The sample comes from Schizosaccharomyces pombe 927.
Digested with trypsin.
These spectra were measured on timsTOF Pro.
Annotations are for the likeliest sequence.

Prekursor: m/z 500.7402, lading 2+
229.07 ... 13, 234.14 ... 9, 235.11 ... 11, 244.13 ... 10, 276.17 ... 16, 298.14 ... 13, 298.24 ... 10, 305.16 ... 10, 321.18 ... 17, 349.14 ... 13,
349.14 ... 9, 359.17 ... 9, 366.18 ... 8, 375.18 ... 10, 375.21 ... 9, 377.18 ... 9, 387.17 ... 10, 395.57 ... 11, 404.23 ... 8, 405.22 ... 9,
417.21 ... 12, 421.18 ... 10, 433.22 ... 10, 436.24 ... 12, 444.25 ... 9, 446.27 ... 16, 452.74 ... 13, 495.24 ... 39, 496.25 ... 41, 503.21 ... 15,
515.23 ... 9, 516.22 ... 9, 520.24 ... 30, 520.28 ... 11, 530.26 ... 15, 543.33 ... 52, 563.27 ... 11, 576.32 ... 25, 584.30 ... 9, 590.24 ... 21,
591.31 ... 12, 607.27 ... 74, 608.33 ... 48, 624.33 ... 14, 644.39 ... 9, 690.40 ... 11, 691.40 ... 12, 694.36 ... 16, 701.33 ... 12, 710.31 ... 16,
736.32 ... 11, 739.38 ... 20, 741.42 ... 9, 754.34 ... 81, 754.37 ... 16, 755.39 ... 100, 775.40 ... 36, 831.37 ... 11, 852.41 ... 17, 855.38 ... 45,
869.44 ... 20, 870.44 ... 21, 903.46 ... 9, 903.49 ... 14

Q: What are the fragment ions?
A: 234.14 -> y2+, 321.18 -> y3+, 349.14 -> internal SSSS, 375.21 -> internal NFL, 495.24 -> y5+, 591.31 -> y6-NH3+, 608.33 -> y6+, 755.39 -> y7+, 852.41 -> y8-NH3+, 869.44 -> y8+

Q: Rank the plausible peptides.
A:
1) MNFLSSSSK, confident, 99%

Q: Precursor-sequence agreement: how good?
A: The calculated value is m/z 500.7420, and the resulting error is -3.7 ppm.

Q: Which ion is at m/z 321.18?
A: Peak m/z 321.18 -> y3+: the last 3 residues (SSK), charge 1+.

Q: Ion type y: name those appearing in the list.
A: y2, y3, y5, y6, y7 and y8.

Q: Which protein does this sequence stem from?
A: Sideroflexin fsf1 (fsf1, O13793), residues 165 to 173.